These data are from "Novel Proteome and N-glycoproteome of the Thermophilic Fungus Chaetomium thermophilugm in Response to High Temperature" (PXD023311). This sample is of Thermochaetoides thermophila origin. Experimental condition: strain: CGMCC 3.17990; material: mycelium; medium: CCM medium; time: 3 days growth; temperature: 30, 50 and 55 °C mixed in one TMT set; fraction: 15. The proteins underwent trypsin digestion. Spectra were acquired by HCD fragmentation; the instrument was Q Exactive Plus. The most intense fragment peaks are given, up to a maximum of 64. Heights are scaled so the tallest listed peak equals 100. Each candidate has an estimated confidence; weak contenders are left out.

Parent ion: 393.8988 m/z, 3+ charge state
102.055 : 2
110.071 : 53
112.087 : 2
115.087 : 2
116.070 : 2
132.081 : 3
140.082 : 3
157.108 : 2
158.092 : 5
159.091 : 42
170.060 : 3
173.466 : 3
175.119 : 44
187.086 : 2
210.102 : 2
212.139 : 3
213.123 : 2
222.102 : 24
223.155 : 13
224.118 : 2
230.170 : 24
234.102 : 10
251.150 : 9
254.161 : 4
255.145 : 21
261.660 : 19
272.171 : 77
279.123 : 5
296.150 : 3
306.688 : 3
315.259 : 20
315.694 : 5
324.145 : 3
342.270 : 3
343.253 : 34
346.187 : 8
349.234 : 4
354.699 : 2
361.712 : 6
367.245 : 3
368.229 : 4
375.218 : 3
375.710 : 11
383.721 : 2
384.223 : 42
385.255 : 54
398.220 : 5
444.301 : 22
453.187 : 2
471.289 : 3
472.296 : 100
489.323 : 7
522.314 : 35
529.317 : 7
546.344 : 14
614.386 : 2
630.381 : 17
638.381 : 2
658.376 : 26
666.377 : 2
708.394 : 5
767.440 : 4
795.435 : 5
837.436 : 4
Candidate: [+229.1629]-IEWHIPR (very high, 99%)
Mods: a TMT 6/10/11-plex tag on the N-terminus | Theoretical neutral mass: 1178.6763 Da | Mass error: -1.5 ppm | Bonds covered: 6 of 6 | Measured neutral mass: 1178.675 Da | Residues whose order the peaks leave open: none
Marked peaks: immonium E 102.055, immonium H 110.071, immonium R-NH3 112.087, y1-H2O+ 157.108, y1-NH3+ 158.092, immonium W 159.091, y1+ 175.119, int. HI-CO 223.155, tag ion 230.170, int. HI 251.150, y2-H2O+ 254.161, y2-NH3+ 255.145, y4++ 261.660, y2+ 272.171, int. WH-CO 296.150, a1+ 315.259, int. WH 324.145, b1+ 343.253, y5-NH3++ 346.187, y5++ 354.699, y3-H2O+ 367.245, y3-NH3+ 368.229, y3+ 385.255, b4++ 398.220, a2+ 444.301, int. EWH 453.187, b2+ 472.296, y4+ 522.314, a3+ 630.381, b3+ 658.376, y5+ 708.394, a4+ 767.440, b4+ 795.435, y6+ 837.436